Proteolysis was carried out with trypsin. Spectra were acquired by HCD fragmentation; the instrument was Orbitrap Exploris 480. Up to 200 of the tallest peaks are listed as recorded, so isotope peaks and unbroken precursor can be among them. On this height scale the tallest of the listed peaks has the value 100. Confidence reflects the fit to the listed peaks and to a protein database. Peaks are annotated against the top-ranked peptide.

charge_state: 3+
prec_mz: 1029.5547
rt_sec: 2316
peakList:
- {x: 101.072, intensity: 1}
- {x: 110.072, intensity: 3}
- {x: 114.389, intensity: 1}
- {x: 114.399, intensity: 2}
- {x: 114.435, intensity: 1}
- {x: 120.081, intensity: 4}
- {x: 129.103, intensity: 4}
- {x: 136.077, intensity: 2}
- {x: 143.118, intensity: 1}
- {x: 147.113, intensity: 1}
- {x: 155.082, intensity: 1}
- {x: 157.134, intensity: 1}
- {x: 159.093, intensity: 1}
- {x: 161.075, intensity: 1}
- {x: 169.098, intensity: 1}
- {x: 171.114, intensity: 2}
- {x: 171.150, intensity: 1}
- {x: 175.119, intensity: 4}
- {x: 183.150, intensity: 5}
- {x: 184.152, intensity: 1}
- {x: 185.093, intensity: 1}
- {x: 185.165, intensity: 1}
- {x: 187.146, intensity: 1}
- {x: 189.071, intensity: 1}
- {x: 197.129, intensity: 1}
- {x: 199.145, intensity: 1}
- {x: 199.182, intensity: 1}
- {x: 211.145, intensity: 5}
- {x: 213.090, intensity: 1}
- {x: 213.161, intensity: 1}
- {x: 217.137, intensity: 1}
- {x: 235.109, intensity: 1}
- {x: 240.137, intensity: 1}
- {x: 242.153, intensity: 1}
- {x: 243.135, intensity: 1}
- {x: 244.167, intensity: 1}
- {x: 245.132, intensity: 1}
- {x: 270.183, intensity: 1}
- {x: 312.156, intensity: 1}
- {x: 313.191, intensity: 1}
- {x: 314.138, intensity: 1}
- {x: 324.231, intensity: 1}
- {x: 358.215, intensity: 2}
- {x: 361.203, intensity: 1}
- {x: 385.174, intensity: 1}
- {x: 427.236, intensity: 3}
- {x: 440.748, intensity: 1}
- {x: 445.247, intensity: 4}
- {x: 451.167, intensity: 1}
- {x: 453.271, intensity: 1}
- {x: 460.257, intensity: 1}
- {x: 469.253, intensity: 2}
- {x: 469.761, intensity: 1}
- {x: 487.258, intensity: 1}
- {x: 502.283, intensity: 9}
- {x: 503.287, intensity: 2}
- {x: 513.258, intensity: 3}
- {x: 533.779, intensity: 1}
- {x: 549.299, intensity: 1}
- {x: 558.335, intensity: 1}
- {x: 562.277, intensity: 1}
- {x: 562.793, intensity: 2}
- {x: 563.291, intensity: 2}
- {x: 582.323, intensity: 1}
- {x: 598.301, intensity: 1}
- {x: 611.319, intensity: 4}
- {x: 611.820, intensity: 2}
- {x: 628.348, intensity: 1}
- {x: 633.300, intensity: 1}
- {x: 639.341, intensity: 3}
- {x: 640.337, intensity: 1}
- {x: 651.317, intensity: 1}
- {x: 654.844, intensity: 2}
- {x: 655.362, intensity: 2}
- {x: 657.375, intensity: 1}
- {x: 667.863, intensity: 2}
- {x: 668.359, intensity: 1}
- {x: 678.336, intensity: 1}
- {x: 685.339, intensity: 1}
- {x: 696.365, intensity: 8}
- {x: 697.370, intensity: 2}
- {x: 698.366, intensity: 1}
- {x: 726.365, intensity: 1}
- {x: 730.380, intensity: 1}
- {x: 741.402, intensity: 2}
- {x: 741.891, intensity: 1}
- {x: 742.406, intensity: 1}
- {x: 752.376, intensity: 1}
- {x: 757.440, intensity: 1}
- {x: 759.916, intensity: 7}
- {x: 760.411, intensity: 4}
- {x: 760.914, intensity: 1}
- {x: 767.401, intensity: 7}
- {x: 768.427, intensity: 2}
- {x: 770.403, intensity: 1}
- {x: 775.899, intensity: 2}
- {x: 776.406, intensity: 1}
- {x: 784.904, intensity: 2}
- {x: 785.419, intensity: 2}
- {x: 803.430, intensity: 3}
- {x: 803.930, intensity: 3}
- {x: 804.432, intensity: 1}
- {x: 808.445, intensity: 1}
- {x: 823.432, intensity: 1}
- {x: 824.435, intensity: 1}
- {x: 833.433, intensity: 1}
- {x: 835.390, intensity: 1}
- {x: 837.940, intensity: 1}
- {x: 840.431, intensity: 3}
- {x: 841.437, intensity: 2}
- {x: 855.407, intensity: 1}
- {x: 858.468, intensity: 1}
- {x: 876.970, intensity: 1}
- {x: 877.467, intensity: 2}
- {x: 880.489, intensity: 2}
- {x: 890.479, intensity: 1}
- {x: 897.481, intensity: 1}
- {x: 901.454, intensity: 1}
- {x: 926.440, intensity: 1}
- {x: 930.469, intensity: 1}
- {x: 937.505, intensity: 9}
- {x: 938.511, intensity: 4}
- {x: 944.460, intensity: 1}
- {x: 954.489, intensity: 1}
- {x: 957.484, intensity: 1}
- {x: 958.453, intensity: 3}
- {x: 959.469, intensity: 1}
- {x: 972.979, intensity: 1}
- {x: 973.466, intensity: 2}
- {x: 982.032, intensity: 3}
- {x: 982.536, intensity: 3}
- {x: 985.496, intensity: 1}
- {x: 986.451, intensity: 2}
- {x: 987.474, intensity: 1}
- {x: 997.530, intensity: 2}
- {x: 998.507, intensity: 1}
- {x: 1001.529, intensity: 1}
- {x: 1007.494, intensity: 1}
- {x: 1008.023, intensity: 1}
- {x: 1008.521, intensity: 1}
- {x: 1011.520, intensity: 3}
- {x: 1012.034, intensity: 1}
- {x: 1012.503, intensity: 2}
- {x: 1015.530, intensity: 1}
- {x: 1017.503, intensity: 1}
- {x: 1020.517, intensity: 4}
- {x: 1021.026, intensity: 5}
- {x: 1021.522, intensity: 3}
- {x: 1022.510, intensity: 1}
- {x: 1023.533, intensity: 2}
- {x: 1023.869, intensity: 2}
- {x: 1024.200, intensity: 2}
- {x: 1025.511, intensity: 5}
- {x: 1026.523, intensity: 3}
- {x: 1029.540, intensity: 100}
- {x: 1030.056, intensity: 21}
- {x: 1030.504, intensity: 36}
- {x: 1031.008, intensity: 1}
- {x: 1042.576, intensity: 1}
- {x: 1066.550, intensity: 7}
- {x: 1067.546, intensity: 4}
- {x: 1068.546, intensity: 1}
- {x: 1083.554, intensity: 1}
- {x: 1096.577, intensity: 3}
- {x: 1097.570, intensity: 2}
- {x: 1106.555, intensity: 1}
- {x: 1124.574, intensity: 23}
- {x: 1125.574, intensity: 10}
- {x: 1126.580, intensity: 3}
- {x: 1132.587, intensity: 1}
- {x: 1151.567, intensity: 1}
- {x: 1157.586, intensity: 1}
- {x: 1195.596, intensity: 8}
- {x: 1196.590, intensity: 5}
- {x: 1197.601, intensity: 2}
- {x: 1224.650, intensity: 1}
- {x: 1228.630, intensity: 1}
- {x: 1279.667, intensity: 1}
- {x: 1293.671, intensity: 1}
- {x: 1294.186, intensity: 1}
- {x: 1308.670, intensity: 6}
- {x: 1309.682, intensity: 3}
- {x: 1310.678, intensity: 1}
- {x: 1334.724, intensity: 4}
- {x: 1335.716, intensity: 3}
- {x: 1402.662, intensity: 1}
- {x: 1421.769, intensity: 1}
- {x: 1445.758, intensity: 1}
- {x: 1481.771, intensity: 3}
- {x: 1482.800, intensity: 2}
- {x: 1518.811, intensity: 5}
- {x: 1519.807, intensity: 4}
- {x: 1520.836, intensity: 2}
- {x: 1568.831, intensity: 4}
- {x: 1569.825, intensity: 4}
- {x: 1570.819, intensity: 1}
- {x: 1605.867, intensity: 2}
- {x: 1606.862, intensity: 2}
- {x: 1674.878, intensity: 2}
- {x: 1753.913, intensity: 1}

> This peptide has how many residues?
A total of 30 residues.

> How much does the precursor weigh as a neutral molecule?
By the relation M = (m/z − 1.00728) × 3, M is 3085.642 Da.

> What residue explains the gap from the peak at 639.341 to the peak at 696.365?
The interval measures 57.024 and matches glycine (G), residue mass 57.021.

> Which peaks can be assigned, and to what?
imm. H (110.072), imm. F (120.081), internal VA-CO (143.118), internal VA (171.114), a2 (171.150), y1 (175.119), internal PI-CO (183.150), internal PI-CO+i (184.152), internal SP (185.093), internal VP (197.129), b2 (199.145), internal PI (211.145), internal PD (213.090), internal FS (235.109), internal GLA (242.153), y4-NH3^2 (243.135), b3 (270.183), internal PIL (324.231), internal PIF (358.215), y8^2 (440.748), internal PIFS (445.247), internal PILE (453.271), y9^2 (469.253), y4 (502.283), y4+i (503.287), b11^2 (513.258), y10^2 (533.779), b12^2 (562.793), b12^2+i (563.291), y11^2 (598.301), b13^2 (611.319), b13^2+i (611.820), b6 (628.348), y5 (639.341), y12^2 (654.844), b14^2 (667.863), b14^2+i (668.359), y6 (696.365), y6+i (697.370), b15^2 (741.402), y14^2 (759.916), y14^2+i (760.411), y14^2+2i (760.914), y7 (767.401), b16-H2O^2 (775.899), b16-H2O^2+i (776.406), b16^2 (784.904), y15^2 (803.430), y15^2+i (803.930), y15^2+2i (804.432), b17-H2O^2 (824.435), b17^2 (833.433), b8 (840.431), b8+i (841.437), y16^2 (876.970), y16^2+i (877.467), y8 (880.489), y9 (937.505), y9+i (938.511), y18^2 (982.032), y18^2+i (982.536), b11-H2O (1007.494), precursor-H2O^3 (1023.533), precursor-H2O^3+i (1023.869), precursor-H2O^3+2i (1024.200), b11 (1025.511), b11+i (1026.523), y10 (1066.550), y10+i (1067.546), y10+2i (1068.546), a12 (1096.577), b12-H2O (1106.555), b12 (1124.574), b12+i (1125.574), b12+2i (1126.580), y11 (1195.596), y11+i (1196.590), y11+2i (1197.601), b25^2 (1224.650), y12 (1308.670), y12+i (1309.682), y12+2i (1310.678), b14 (1334.724), b14+i (1335.716), y13 (1421.769), b15 (1481.771), y14 (1518.811), y14+i (1519.807), b16 (1568.831), b16+i (1569.825), b16+2i (1570.819), y15 (1605.867), y15+i (1606.862)

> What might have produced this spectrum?
VVASDRPDGGAVPIFSPILEEGLAGHPVMR
Match confidence: highly likely, 90%

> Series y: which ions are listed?
y1, y4, y5, y6, y7, y8, y9, y10, y11, y12, y13, y14, y15, y16 and y18.

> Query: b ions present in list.
b2, b3, b6, b8, b11, b12, b13, b14, b15, b16, b17 and b25.